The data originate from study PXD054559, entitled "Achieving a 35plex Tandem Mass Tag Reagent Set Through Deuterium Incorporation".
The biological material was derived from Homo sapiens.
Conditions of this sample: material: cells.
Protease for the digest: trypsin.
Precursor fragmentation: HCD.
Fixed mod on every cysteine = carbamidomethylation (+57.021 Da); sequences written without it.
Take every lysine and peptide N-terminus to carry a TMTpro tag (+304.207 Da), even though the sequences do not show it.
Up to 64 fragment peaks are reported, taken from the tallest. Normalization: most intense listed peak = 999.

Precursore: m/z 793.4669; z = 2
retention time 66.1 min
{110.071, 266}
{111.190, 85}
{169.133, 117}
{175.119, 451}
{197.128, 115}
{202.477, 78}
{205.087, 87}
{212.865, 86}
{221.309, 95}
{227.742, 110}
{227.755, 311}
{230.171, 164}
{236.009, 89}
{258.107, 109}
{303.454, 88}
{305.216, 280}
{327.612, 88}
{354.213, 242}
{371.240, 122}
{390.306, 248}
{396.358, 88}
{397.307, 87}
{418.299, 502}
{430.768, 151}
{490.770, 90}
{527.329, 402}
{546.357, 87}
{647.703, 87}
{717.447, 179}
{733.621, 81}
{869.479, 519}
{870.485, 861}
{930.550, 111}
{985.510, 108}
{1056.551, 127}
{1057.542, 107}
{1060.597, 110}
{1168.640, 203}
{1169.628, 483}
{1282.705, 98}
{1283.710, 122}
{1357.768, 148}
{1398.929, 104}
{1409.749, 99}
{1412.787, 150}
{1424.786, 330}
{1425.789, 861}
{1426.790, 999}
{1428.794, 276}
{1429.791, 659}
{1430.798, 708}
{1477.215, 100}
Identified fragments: 175.119 y1, 371.240 y3, 527.329 y5, 869.479 y9, 1168.640 y12, 418.299 b1, 717.447 b4, 930.550 b7, 354.213 y3-NH3, 390.306 a1, 258.107 int(ADA), 305.216 cleaved tag
Candidates, best first:
1. ILADAAAEGVPVR, very strong
Modifications: only the fixed ones; Chemical formula: C64[13C]7H121N17[15N]2O21; Calculated mass: 1584.9160 Da; Matched intensity: 27%; Cleavages seen: 6 of 12; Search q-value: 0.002; Organism: Homo sapiens; Residues whose order the peaks leave open: L2-D4, G9-V10, P11-V12